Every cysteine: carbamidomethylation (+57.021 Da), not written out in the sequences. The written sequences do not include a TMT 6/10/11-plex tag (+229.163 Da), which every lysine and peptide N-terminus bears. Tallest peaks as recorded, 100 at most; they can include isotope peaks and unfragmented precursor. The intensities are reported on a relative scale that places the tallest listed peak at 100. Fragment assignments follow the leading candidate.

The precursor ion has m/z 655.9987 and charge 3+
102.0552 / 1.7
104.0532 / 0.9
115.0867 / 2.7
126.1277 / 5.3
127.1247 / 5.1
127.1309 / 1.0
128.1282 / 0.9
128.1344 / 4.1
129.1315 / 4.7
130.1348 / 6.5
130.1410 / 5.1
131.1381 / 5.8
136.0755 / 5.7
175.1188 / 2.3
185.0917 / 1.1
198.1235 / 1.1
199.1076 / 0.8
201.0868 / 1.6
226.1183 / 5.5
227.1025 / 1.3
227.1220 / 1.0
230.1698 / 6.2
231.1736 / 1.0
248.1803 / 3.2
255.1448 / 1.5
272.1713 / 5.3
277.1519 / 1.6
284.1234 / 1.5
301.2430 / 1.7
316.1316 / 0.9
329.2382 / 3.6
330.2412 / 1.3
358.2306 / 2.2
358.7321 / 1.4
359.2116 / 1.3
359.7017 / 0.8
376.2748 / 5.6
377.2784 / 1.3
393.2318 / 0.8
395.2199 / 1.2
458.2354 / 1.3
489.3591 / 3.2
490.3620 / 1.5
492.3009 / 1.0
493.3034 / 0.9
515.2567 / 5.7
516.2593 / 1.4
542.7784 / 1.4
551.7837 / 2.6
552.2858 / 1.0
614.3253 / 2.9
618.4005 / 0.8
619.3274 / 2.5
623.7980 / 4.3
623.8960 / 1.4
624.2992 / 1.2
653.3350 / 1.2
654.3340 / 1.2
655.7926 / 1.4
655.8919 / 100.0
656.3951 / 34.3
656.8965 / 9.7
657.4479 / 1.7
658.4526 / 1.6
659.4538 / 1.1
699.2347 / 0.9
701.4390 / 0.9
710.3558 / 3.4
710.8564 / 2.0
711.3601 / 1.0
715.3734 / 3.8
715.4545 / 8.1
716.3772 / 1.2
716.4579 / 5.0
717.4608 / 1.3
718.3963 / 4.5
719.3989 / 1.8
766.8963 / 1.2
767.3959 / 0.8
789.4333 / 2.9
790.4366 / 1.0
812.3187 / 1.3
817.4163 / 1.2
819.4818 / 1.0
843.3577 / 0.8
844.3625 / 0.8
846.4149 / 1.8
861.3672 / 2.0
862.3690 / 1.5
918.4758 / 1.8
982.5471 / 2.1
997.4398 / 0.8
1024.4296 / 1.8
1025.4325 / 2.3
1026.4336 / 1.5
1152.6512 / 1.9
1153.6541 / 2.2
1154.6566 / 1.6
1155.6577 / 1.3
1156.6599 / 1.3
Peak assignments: 102.0552 -> E immonium, 104.0532 -> M immonium, 126.1277 -> reporter ion, 127.1247 -> reporter ion, 127.1309 -> reporter ion, 128.1282 -> reporter ion, 128.1344 -> reporter ion, 129.1315 -> reporter ion, 130.1348 -> reporter ion, 130.1410 -> reporter ion, 131.1381 -> reporter ion, 136.0755 -> Y immonium, 175.1188 -> y1, 230.1698 -> intact tag, 231.1736 -> intact tag M+1, 255.1448 -> y2-NH3, 272.1713 -> y2, 284.1234 -> int. GEP, 359.2116 -> b1, 458.2354 -> y4, 515.2567 -> y5, 516.2593 -> y5 M+1, 614.3253 -> y6, 619.3274 -> b3, 715.3734 -> y7, 716.3772 -> y7 M+1, 718.3963 -> b4, 719.3989 -> b4 M+1, 789.4333 -> b5, 790.4366 -> b5 M+1, 846.4149 -> y8, 918.4758 -> b6
Peptide call: EPYVAETTMTVGGEPR
ID confidence: 0.99
Modifications: only the fixed ones; Elemental formula: C82[13C]4H137N20[15N]O29S; Theoretical neutral mass: 1964.9716 Da; Precursor mass error: +1.3 ppm; Share of listed intensity explained: 27%; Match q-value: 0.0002; Precursor neutral mass: 1964.974 Da

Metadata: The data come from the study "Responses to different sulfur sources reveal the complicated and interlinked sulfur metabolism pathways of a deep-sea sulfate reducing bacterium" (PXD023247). The sample comes from Oceanidesulfovibrio marinus. Conditions of this sample: run type: fraction series; strain: CS1; material: cells. The digesting enzyme was trypsin. Instrument: Q Exactive Plus (fragmentation by HCD).